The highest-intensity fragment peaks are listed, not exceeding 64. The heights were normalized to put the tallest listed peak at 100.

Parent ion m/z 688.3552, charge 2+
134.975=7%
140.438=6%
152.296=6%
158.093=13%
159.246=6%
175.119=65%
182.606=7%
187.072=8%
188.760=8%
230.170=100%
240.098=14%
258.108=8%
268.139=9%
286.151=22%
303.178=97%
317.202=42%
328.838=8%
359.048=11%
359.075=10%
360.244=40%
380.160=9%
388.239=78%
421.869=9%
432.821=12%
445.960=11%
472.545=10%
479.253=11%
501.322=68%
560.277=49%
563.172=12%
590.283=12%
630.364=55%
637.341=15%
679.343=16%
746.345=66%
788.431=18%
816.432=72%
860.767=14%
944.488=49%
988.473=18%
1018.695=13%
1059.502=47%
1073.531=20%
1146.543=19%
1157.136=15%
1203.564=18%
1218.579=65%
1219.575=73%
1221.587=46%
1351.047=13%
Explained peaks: 175.12 [y1] | 303.18 [y2] | 560.28 [y4] | 746.35 [y6] | 988.47 [y8] | 1059.50 [y9] | 317.20 [b1] | 388.24 [b2] | 501.32 [b3] | 630.36 [b4] | 816.43 [b6] | 944.49 [b7] | 1073.53 [b8] | 158.09 [y1-17] | 286.15 [y2-17] | 360.24 [a2] | 788.43 [a6] | 679.34 [prec-18^2] | 187.07 [int EG] | 240.10 [int EQ-18] | 258.11 [int EQ] | 230.17 [cleaved tag]
Best match: [TMT6plex]-SAIEGEQEQR
Probability: 99%
Molecular formula: C53[13C]4H95N16[15N]O22
Theoretical neutral mass: 1374.6942 Da
Mass error: +1.2 ppm
Bond coverage: 8 of 9
Protein: Prolyl 3-hydroxylase 3 (P3H3, Q8IVL6)
Residues: 567-576
Protein's organism: Homo sapiens
Observed mass: 1374.696 Da

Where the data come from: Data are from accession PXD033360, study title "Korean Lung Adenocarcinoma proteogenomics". Sample species: Homo sapiens. Recorded for this sample: material: lung tissue; clinical group: never-smoker lung adenocarcinoma without EGFR or ALK alteration; extract: tryptic peptides, high-pH reversed-phase fraction, global proteome; fraction: 2. Digestion was done with trypsin. The measurements used Q Exactive as the mass spectrometer and HCD for fragmentation.